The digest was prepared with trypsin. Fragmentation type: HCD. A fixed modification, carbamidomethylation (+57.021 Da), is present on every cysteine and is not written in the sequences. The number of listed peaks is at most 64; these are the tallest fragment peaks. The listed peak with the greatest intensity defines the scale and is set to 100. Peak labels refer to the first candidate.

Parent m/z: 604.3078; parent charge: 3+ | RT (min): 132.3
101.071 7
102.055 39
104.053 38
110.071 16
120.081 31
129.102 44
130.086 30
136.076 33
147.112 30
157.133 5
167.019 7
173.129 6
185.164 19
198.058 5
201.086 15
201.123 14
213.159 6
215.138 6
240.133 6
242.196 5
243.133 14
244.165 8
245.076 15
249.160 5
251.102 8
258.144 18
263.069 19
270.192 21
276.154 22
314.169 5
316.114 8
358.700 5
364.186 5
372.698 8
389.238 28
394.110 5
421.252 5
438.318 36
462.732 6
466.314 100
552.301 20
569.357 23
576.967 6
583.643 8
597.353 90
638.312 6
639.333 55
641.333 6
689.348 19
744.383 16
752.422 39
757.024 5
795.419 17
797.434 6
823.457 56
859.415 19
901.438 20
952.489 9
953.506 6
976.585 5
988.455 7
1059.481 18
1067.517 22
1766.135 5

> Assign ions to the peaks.
147.11 (y1 +K), 276.15 (y2 +E), 389.24 (y3 +L), 552.30 (y4 +Y), 639.33 (y5 +S), 752.42 (y6 +L), 823.46 (y7 +A), 952.49 (y8 +E), 1067.52 (y9 +D), 270.19 (b2 +RL), 466.31 (b4 +PV), 597.35 (b5 +M), 744.38 (b6 +M(ox)), 372.70 (b6²⁺), 859.42 (b7 +D), 988.46 (b8 +E), 1059.48 (b9 +A), 129.10 (y1-H2O), 130.09 (y1-NH3), 258.14 (y2-H2O), 364.19 (b6-NH3²⁺), 795.42 (b7-CH4SO), 242.20 (a2), 438.32 (a4), 569.36 (a5), 173.13 (internal LS-CO), 201.09 (internal EA), 201.12 (internal LS), 215.14 (internal LE-CO), 243.13 (internal LE), 245.08 (internal DE), 251.10 (internal SY), 263.07 (internal M(ox)D), 314.17 (internal EAL), 316.11 (internal DEA), 394.11 (internal MM(ox)D), 102.06 (E immonium), 104.05 (M immonium), 136.08 (Y immonium)

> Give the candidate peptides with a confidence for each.
RLPVMM(ox)DEALSYLEK
Reliability: near certain, 99%

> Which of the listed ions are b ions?
b2, b4, b5, b6, b7, b8 and b9.

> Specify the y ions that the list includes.
y1, y2, y3, y4, y5, y6, y7, y8 and y9.

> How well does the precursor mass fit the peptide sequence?
The calculated m/z comes out at 604.3074, for an error of +0.6 ppm.

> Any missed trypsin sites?
Uncut after R1; total 1.